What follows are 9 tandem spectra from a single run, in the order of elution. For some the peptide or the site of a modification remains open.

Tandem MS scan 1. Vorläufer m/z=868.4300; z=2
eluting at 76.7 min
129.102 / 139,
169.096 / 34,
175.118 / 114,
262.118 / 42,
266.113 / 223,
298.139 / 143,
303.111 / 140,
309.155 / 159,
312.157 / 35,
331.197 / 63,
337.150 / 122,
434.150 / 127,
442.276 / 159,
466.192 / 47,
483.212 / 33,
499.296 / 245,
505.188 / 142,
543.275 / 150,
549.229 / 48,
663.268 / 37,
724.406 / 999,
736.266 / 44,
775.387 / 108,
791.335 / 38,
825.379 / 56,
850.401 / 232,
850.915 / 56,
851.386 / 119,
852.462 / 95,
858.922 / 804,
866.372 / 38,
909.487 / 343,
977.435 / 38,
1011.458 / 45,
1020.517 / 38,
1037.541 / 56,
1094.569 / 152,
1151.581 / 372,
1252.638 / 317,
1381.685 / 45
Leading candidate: QGPAETGGQGQPQGPGLR via the M+1 peak (strong, 90%)
Modifications: none | Monoisotopic mass: 1733.8445 Da | Share of listed intensity explained: 73% | Precursor neutral mass: 1734.845 Da (M+1 peak)
Assigned peaks:
724.406: y_7
858.922: precursor-H2O^2
1151.581: y_12
909.487: y_9
1252.638: y_13
499.296: y_5
266.113: b_3-NH3
442.276: y_4
1094.569: y_11
298.139: int. PAE
337.150: b_4-NH3
175.118: y_1
775.387: y_16^2
852.462: y_8
1037.541: y_10
466.192: b_5-NH3
1011.458: b_11
1381.685: y_14
866.372: b_10-NH3
1020.517: y_10-NH3
169.096: int. PA
483.212: b_5

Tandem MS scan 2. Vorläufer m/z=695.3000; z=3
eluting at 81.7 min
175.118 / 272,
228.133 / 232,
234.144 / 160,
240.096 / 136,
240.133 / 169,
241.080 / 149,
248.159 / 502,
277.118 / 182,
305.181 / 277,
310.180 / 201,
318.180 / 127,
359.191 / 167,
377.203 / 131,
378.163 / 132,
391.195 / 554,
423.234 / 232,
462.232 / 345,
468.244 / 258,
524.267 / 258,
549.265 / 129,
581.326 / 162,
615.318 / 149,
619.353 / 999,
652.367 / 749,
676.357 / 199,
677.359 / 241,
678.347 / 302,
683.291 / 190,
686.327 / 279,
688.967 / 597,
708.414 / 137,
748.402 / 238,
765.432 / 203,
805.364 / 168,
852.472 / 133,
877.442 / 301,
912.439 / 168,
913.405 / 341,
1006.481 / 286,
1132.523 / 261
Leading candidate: QESENSC[Carbamidomethyl]NKEEEPVFTR via the M+1 peak (weak, 45%); alternatively Q[Deamidated]ESENSC[Carbamidomethyl]NKEEEPVFTR (weak, 40%)
The extra dalton could be deamidation or an isotope peak.
Precursor neutral mass: 2082.878 Da (M+1 peak)
Assigned peaks, taking the likeliest candidate:
619.353: y_5
688.967: precursor-H2O^3
913.405: y_15^2
877.442: y_7
1006.481: y_8
175.118: y_1
748.402: y_6
423.234: y_3
310.180: y_5^2
805.364: y_13^2
241.080: b_2-NH3
240.096: b_2-H2O

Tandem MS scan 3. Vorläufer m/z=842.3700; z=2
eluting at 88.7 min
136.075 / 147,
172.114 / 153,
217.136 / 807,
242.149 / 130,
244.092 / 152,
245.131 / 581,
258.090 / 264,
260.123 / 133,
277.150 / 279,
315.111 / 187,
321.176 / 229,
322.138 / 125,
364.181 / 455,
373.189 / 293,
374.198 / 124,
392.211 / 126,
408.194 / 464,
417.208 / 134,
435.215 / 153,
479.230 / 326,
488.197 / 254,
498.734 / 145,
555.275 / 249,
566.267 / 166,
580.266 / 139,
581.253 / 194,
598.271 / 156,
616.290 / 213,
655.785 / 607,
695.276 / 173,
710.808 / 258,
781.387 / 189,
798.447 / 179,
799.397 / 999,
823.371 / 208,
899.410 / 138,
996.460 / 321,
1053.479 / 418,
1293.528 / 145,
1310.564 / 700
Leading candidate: MLQPC[Carbamidomethyl]GPPADKPEEN via the M+1 peak (moderate, 65%); alternatively MLQ[Deamidated]PC[Carbamidomethyl]GPPADKPEEN (very weak, 25%)
The extra dalton could be deamidation or an isotope peak.
Precursor neutral mass: 1682.725 Da (M+1 peak)
Assigned peaks, taking the likeliest candidate:
217.136: a_2
1310.564: y_12
655.785: y_12^2
245.131: b_2
1053.479: y_10
996.460: y_9
373.189: b_3
258.090: int. PC[Carbamidomethyl]
710.808: y_13-H2O^2
488.197: y_4
616.290: y_5
315.111: int. PC[Carbamidomethyl]G
244.092: y_2-H2O
498.734: y_9^2
1293.528: y_12-NH3
899.410: y_8
242.149: int. LQ

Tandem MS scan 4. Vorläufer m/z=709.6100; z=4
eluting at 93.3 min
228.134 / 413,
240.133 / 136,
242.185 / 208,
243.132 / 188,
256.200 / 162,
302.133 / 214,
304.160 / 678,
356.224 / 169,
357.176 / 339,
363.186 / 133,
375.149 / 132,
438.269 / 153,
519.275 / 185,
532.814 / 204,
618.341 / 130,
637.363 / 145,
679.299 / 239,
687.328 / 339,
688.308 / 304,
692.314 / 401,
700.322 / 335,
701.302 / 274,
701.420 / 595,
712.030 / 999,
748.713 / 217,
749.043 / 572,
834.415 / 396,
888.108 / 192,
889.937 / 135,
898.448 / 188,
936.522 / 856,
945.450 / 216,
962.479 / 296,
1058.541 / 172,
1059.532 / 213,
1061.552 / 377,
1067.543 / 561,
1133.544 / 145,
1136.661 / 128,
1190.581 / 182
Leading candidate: TASDVVQPAAVQAQGQVNDENRRPQR via the M+1 peak (weak, 60%)
Precursor neutral mass: 2834.411 Da (M+1 peak)
Assigned peaks:
712.030: y_19^3
1067.543: y_19^2
834.415: y_14^2
302.133: int. SDV
888.108: y_24^3
898.448: y_15^2
1058.541: y_19-H2O^2
240.133: int. PAA
889.937: y_15-NH3^2
375.149: b_4

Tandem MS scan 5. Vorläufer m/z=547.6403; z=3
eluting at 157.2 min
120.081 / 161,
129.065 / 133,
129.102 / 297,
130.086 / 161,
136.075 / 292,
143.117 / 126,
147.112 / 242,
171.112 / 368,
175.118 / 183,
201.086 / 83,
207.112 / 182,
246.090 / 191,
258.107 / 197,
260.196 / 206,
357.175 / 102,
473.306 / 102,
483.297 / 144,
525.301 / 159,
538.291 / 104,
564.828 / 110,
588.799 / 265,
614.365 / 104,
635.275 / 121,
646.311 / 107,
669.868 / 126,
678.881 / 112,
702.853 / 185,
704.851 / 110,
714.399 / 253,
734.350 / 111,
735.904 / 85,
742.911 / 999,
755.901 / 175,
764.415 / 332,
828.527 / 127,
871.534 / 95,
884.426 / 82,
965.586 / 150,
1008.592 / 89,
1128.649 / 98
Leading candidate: [Carbamyl]-IGAEVYHNLKNVIK (very strong, 99%)
Modifications: carbamylation on the N-terminus | Monoisotopic mass: 1639.9046 Da | Share of listed intensity explained: 54% | Precursor neutral mass: 1639.899 Da
Assigned peaks:
742.911: y_13^2
129.102: a_1
136.075: imm(Y)
714.399: y_12^2
147.112: y_1
260.196: y_2
258.107: int. GAE
130.086: y_1-NH3
965.586: y_8
483.297: y_8^2
129.065: int. GA
828.527: y_7
678.881: y_11^2
564.828: y_9^2
614.365: y_10^2
357.175: int. GAEV
473.306: y_4
1128.649: y_9
201.086: int. AE

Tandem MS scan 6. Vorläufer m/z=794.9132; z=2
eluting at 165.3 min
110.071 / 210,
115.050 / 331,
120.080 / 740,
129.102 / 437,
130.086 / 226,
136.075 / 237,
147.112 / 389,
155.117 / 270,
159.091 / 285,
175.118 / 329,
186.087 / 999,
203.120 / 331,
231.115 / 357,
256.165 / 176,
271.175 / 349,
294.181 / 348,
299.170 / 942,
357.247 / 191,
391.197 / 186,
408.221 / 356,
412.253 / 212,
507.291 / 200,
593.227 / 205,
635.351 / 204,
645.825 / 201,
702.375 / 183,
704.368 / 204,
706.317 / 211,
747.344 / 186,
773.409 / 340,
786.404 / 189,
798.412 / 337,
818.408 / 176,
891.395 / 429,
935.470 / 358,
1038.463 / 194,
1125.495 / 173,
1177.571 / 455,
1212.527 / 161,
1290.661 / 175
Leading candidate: [Carbamyl]-AALLNQHYQVNFK (very strong, 99%)
Modifications: carbamylation on the N-terminus | Monoisotopic mass: 1587.8158 Da | Share of listed intensity explained: 69% | Precursor neutral mass: 1587.812 Da
Assigned peaks:
186.087: b_2
299.170: b_3
120.080: imm(F)
1177.571: y_9
129.102: y_1-H2O
147.112: y_1
935.470: y_7
408.221: y_3
271.175: a_3
294.181: y_2
773.409: b_7-H2O
798.412: y_6
115.050: b_1
136.075: imm(Y)
130.086: y_1-NH3
412.253: b_4
110.071: imm(H)
635.351: y_5
645.825: y_10^2
507.291: y_4
786.404: precursor-NH3^2
391.197: y_3-NH3
702.375: y_11^2
1290.661: y_10

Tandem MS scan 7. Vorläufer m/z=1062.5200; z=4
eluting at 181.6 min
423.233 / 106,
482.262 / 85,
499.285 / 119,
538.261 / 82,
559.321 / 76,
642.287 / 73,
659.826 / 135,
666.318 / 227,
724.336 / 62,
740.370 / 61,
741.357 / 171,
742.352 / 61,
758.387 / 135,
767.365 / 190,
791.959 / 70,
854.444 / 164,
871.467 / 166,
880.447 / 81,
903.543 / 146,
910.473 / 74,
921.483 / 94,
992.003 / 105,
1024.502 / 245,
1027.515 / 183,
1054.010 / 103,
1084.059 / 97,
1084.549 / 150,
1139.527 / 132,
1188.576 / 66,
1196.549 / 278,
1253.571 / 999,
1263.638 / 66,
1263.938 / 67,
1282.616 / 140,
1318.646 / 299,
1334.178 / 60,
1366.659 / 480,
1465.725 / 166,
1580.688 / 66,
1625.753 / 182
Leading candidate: TETAGPQGPPHYTDQPSTSQIAYTSLSLPHYGSAFPSISR (weak, 60%)
Precursor neutral mass: 4246.051 Da
Assigned peaks:
1318.646: y_12
1027.515: y_19^2
1084.549: y_10
659.826: y_12^2
992.003: y_18^2
1084.059: y_20^2
921.483: y_9
559.321: y_5
910.473: y_17^2
1580.688: b_15
724.336: b_8-H2O
1334.178: y_25^2

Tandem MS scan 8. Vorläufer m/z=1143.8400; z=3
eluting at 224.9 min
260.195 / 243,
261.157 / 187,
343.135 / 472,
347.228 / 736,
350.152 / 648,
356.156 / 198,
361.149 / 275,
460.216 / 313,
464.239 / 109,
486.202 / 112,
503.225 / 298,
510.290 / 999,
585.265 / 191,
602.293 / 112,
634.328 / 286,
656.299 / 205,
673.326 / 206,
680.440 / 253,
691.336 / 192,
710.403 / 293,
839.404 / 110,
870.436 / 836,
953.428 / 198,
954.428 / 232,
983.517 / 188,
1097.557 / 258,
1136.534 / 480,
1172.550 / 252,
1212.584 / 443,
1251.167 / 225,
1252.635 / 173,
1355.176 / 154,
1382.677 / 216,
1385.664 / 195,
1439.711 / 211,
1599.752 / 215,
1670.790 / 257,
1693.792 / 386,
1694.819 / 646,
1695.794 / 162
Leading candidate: SSWVMTC[Carbamidomethyl]AYAPSGN[Deamidated]FVAC[Carbamidomethyl]GGLDNIC[Carbamidomethyl]SIYSLK (moderate, 65%); alternatively SSWVMTC[Carbamidomethyl]AYAPSGNFVAC[Carbamidomethyl]GGLDNIC[Carbamidomethyl]SIYSLK via the M+1 peak (very weak, 35%)
The extra dalton could be deamidation or an isotope peak.
Precursor neutral mass: 3428.498 Da
Assigned peaks, taking the likeliest candidate:
510.290: y_4
870.436: y_7
347.228: y_3
343.135: b_3-H2O
1212.584: y_10
460.216: b_4
710.403: y_6
361.149: b_3
1097.557: y_9
1670.790: y_15
1172.550: y_22^2
260.195: y_2
1382.677: y_12
1599.752: y_14
1439.711: y_13
983.517: y_8

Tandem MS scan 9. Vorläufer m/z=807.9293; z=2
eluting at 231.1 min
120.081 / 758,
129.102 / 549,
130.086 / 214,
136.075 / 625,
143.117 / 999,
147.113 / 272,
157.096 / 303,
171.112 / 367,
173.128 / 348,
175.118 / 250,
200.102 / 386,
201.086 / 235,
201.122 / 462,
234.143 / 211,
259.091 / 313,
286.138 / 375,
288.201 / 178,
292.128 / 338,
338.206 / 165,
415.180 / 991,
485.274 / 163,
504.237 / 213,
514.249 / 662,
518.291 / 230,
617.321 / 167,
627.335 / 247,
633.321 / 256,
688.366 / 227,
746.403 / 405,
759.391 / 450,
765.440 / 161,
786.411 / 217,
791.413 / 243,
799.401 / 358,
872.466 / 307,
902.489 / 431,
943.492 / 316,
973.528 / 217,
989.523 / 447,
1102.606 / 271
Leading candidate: [Acetyl]-IEEVLSGVLDTELR (very strong, 99%)
Modifications: acetylation on the N-terminus | Monoisotopic mass: 1613.8512 Da | Share of listed intensity explained: 17% | Precursor neutral mass: 1613.844 Da
Assigned peaks:
989.523: y_9
902.489: y_8
746.403: y_6
1102.606: y_10
633.321: y_5
175.118: y_1
518.291: y_4
288.201: y_2

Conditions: organism=Homo sapiens. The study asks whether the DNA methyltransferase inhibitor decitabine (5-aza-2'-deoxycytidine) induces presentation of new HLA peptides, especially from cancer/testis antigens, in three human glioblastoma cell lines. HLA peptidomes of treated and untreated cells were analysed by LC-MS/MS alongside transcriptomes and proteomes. Conditions of this sample: material: glioblastoma cell line cells. For these spectra the fragmentation method was HCD.